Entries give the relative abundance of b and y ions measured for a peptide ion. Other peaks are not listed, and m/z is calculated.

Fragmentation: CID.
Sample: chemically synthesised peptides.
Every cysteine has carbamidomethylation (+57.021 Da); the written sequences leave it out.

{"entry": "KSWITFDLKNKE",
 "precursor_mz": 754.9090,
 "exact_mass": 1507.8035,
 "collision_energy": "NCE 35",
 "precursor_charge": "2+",
 "peaks": [[681.38, 100.0, "b11(2+)"], [746.40, 56.0, "y6"], [690.86, 55.0, "y11(2+)"], [878.44, 54.0, "b7"], [994.52, 48.0, "y8"], [631.38, 47.0, "y5"], [1119.62, 33.0, "b9"], [991.52, 20.0, "b8"], [893.47, 19.0, "y7"], [1233.66, 19.0, "b10"], [617.33, 18.0, "b10(2+)"], [390.20, 15.0, "y3"], [1107.60, 15.0, "y9"], [647.35, 14.0, "y10(2+)"], [276.16, 13.0, "y2"], [518.29, 13.0, "y4"], [515.30, 12.0, "b4"], [616.35, 12.0, "b5"], [1380.72, 12.0, "y11"], [1293.68, 10.0, "y10"], [497.76, 6.0, "y8(2+)"], [763.41, 5.0, "b6"], [373.71, 3.0, "y6(2+)"], [402.21, 3.0, "b3"], [554.31, 3.0, "y9(2+)"], [560.31, 2.0, "b9(2+)"], [1361.76, 2.0, "b11"], [496.27, 1.0, "b8(2+)"]]}

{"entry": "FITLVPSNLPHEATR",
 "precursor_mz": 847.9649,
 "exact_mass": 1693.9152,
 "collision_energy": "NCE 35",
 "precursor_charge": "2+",
 "peaks": [[1121.57, 100.0, "y10"], [574.36, 10.0, "b5"], [710.36, 9.0, "y6"], [561.29, 6.0, "y10(2+)"], [1220.64, 6.0, "y11"], [475.29, 4.0, "b4"], [717.89, 4.0, "y13(2+)"], [362.21, 3.0, "b3"], [985.57, 3.0, "b9"], [610.35, 2.0, "b11(2+)"], [667.36, 2.0, "y12(2+)"], [823.44, 2.0, "y7"], [1024.52, 2.0, "y9"], [476.25, 1.0, "y4"]]}

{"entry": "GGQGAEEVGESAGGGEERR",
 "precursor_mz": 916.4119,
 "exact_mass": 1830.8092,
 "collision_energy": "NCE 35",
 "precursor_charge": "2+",
 "peaks": [[602.29, 100.0, "y12(2+)"], [666.81, 63.0, "y13(2+)"], [460.26, 55.0, "y3"], [331.22, 52.0, "y2"], [795.36, 46.0, "y16(2+)"], [859.39, 43.0, "y17(2+)"], [1186.50, 41.0, "b14"], [1657.70, 39.0, "b18"], [1203.57, 29.0, "y12"], [1104.50, 24.0, "y11"], [1501.60, 21.0, "b17"], [629.25, 20.0, "b7"], [831.41, 17.0, "y8"], [1372.56, 17.0, "b16"], [731.33, 16.0, "y14(2+)"], [728.32, 15.0, "b8"], [760.37, 14.0, "y7"], [1047.48, 13.0, "y10"], [766.85, 12.0, "y15(2+)"], [646.33, 7.0, "y5"], [703.35, 7.0, "y6"], [785.34, 7.0, "b9"], [1072.45, 7.0, "b12"], [500.21, 6.0, "b6"], [371.17, 5.0, "b5"], [552.76, 5.0, "y11(2+)"], [524.24, 4.0, "y10(2+)"], [1001.42, 4.0, "b11"], [1332.61, 4.0, "y13"], [1129.48, 3.0, "b13"], [300.13, 2.0, "b4"], [589.31, 2.0, "y4"], [829.36, 2.0, "b18(2+)"], [1461.66, 2.0, "y14"]]}